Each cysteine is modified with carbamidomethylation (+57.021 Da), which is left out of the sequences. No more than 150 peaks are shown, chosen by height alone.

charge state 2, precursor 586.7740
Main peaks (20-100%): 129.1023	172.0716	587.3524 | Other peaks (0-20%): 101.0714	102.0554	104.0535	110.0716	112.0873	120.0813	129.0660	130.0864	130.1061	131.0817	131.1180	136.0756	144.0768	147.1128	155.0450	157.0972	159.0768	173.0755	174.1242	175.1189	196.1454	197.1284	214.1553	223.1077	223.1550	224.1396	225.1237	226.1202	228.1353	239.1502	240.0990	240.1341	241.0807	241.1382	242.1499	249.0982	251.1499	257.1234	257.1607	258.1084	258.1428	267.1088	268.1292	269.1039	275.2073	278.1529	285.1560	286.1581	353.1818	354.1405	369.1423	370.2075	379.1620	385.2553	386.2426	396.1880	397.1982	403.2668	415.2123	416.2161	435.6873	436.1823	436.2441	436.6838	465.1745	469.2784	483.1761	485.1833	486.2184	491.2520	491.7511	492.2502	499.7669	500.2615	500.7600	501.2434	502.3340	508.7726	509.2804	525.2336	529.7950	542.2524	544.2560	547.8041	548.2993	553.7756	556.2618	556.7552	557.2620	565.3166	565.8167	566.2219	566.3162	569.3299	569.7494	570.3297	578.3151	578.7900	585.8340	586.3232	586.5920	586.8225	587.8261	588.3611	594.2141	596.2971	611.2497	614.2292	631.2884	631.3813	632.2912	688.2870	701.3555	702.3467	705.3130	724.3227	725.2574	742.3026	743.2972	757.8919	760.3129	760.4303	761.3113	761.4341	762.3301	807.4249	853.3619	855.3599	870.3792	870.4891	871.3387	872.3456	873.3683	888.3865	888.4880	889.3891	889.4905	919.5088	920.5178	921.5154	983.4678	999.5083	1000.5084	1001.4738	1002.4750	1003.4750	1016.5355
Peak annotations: {"147.1128": "y1", "278.1529": "y2", "415.2123": "y3", "544.2560": "y4", "631.2884": "y5", "888.3865": "y7", "1001.4738": "y8", "501.2434": "y8^2+", "172.0716": "b1", "285.1560": "b2", "542.2524": "b4", "129.1023": "y1-H2O", "130.0864": "y1-NH3", "870.3792": "y7-H2O", "435.6873": "y7-H2O^2+", "436.1823": "y7-NH3^2+", "983.4678": "y8-H2O", "268.1292": "b2-NH3", "396.1880": "b3-NH3", "525.2336": "b4-NH3", "144.0768": "a1", "257.1607": "a2", "354.1405": "int. SEH", "485.1833": "int. SEHM", "101.0714": "immonium Q", "102.0554": "immonium E", "104.0535": "immonium M", "110.0716": "immonium H", "130.1061": "y1-H2O iso1", "173.0755": "b1 iso1", "286.1581": "b2 iso1", "416.2161": "y3 iso1", "436.6838": "y7-NH3^2+ iso1", "632.2912": "y5 iso1", "889.3891": "y7 iso1", "1002.4750": "y8 iso1", "1003.4750": "y8 iso2"}
Peptide call: (+43.01)-QIQESEHMK
Certainty: confident
Next best: none found
Modifications: carbamylation on the N-terminus | Calculated monoisotopic mass: 1171.5292 Da | Explained intensity: 34% | Bond coverage: 7 of 8 | Organism: Homo sapiens | Precursor neutral mass: 1171.533 Da | Residues whose order the peaks leave open: Q3-E4

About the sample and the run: The sample under study is from Homo sapiens. Recorded for this sample: material: cell line; strain: KURAMOCHI. Digestion of the proteins employed trypsin. Fragmentation used: HCD.